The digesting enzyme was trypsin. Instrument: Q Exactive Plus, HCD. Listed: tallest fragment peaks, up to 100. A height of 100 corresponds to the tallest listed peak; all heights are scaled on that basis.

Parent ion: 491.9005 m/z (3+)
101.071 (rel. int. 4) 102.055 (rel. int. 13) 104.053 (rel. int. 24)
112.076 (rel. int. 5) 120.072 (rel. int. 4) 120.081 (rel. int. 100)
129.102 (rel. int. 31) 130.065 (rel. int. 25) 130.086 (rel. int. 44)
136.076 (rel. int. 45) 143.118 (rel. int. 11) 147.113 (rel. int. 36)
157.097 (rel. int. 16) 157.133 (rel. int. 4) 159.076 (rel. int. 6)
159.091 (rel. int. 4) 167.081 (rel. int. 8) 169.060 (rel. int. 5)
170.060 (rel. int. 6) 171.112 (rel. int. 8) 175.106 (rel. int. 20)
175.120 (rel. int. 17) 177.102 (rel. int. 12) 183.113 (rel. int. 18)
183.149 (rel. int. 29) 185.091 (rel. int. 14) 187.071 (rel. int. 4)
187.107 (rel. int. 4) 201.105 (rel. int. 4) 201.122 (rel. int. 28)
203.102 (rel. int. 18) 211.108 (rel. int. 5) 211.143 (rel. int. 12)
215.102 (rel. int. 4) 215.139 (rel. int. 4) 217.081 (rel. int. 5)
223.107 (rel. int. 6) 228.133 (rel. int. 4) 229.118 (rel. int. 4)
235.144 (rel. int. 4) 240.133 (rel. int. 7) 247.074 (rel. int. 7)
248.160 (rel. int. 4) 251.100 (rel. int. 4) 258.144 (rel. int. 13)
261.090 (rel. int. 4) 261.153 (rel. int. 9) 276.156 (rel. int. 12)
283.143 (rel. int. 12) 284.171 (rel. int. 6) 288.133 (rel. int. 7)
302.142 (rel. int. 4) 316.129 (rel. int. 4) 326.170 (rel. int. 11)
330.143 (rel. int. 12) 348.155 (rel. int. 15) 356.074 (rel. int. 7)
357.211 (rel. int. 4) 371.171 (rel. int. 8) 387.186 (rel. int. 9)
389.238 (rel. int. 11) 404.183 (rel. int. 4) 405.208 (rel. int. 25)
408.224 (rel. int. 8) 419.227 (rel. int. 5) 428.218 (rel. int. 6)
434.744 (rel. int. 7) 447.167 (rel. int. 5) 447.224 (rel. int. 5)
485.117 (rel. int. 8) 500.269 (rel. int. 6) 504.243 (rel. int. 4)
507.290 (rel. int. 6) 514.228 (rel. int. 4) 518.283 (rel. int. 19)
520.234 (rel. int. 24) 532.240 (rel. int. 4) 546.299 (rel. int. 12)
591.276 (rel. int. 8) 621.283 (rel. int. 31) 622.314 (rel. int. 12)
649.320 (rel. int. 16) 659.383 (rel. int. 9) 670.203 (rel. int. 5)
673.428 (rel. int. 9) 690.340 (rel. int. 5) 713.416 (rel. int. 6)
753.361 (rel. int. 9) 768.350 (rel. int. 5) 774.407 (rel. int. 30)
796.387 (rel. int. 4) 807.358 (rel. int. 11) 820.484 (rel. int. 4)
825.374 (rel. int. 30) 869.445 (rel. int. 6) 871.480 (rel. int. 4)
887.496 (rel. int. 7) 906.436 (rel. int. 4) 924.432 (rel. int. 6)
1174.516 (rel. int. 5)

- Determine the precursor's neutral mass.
  Taking the proton mass 1.00728 off the m/z and then multiplying by 3 gives 1472.680 Da.

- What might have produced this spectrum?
  TTPSYVGFTDTER
Conf.: 0.99

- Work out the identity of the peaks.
  102.055 → immonium E
120.081 → immonium F
136.076 → immonium Y
175.106 → a2
175.120 → y1
185.091 → b2-H2O
203.102 → b2
302.142 → y5-H2O(2+)
330.143 → internal PSY-H2O
348.155 → internal PSY
387.186 → b4
404.183 → y7-H2O(2+)
405.208 → y3
447.224 → internal PSYV
504.243 → internal PSYVG
520.234 → y4
532.240 → b5-H2O
621.283 → y5
649.320 → b6
768.350 → y6
807.358 → y7-H2O
825.374 → y7
906.436 → y8-H2O
924.432 → y8
1174.516 → y10
Looks chimeric with: EVMDVFNK, charge 2, m/z 491.24; its peaks: y1 147.113, b2 229.118, y2 261.153, y3 408.224, y4 507.290, y5 622.314, y6 753.361